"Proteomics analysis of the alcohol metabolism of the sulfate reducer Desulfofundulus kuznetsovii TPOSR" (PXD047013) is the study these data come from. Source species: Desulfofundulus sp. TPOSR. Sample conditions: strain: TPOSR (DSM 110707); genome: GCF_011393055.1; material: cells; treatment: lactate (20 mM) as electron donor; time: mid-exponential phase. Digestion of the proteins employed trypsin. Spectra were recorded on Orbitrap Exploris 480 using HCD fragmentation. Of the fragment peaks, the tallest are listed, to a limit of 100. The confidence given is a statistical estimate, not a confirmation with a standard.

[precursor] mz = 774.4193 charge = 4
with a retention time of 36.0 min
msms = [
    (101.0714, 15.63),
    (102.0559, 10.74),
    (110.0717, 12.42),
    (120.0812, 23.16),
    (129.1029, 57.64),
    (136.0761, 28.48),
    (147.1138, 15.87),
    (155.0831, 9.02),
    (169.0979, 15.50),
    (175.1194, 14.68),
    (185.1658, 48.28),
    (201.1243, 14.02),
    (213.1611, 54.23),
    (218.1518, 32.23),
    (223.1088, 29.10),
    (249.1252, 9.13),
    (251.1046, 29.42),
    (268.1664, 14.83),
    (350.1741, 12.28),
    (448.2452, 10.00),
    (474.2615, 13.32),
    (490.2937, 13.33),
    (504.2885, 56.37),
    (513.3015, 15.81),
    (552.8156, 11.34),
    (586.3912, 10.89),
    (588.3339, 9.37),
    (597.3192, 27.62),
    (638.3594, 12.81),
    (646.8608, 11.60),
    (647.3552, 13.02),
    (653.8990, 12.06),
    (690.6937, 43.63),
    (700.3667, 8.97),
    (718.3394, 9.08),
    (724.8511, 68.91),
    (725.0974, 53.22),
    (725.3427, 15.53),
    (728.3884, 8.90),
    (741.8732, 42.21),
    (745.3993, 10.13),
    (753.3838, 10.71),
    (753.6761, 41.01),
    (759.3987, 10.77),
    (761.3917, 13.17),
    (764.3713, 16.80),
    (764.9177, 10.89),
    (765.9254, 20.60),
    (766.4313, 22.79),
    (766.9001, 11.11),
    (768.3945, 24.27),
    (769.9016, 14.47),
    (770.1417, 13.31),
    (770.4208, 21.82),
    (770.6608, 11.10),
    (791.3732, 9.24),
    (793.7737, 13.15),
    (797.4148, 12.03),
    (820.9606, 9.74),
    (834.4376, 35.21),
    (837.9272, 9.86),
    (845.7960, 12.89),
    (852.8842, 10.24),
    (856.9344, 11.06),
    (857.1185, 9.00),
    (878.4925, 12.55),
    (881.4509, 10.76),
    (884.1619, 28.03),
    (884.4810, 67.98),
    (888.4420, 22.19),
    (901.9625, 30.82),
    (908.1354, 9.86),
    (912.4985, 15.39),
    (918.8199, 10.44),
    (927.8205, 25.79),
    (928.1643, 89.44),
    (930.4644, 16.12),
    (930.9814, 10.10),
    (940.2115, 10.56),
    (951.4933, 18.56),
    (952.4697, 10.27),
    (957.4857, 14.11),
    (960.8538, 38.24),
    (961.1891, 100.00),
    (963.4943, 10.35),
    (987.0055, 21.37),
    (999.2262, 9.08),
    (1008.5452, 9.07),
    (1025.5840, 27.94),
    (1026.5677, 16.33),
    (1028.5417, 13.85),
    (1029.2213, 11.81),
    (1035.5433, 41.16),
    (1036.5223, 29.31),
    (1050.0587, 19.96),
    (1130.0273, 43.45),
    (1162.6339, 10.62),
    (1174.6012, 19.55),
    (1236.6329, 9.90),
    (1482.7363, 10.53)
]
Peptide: EFKIKHEIPAVEELEKGPWPSFVADAK
Certainty: high
Formula: C145H220N34O41; Monoisotopic mass: 3093.6175 Da; Mass error: +9.9 ppm; Explained intensity: 29%; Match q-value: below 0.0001; Protein match: Dissimilatory sulfite reductase alpha subunit (SAMN02745219_00872, A0A1M6D9M2); Order taken from the database: E1-E7, E12-K16, G17-W19, P20-D25
Ion assignments: 102.0559: a1 | 110.0717: H immonium | 120.0812: F immonium | 129.1029: y1-H2O | 147.1138: y1 | 201.1243: y2-NH3 | 218.1518: y2 | 249.1252: a2 | 268.1664: internal-PAV | 448.2452: b7-NH3 2+ | 504.2885: b8-H2O 2+ | 513.3015: b8 2+ | 552.8156: b9-H2O 2+ | 588.3339: b10-H2O 2+ | 638.3594: b11-NH3 2+ | 690.6937: y19 3+ | 728.3884: y20 3+ | 766.4313: b6-NH3 | 766.9001: b13-H2O 2+ | 769.9016: parent-H2O 4+ | 834.4376: y8 | 901.9625: y16 2+ | 912.4985: b7 | 951.4933: y17 2+ | 987.0055: y18 2+ | 1008.5452: b8-NH3 | 1025.5840: b8 | 1035.5433: y19 2+ | 1174.6012: y11